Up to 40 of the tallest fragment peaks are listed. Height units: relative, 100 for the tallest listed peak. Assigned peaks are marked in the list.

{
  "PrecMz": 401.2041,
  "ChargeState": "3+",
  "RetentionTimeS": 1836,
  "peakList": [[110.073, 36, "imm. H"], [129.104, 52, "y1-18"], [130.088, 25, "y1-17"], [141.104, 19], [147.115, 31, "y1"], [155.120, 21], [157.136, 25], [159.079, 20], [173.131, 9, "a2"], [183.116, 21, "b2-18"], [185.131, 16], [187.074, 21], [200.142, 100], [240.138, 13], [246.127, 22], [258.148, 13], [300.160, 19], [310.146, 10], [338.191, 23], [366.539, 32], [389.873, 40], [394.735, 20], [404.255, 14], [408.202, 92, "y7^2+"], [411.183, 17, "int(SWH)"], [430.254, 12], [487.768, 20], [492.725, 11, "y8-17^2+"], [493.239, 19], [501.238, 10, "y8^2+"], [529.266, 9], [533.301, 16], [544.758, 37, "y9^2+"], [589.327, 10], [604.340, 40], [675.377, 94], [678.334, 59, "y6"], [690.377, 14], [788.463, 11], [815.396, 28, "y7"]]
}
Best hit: ISWHGQSC[Carbamidomethyl]VK
Confidence: 99%
Mods: carbamidomethylation on C8; Calculated mass: 1200.5710 Da; Error: +16.2 ppm; Backbone bonds with an ion: 5 of 9; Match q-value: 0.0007; Observed mass: 1200.590 Da; Order taken from the database: G5-V9
Likely interfering peptide: NIDAIAAEKEK [z=3] - y3 (404.26), y4 (533.30), y5 (604.34), y6 (675.38), y7 (788.46)

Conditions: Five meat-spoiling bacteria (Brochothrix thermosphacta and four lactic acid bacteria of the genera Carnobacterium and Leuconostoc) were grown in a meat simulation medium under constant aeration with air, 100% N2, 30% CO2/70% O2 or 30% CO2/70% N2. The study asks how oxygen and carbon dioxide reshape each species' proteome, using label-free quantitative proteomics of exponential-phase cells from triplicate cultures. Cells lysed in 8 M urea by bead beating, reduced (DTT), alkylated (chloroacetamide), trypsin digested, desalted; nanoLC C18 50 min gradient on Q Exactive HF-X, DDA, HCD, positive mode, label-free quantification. Sample conditions: material: bacterial cells; medium: meat simulation medium; time: exponential growth phase. The peptides come from proteins digested with trypsin. MS instrument: Q Exactive HF-X | fragmentation: HCD.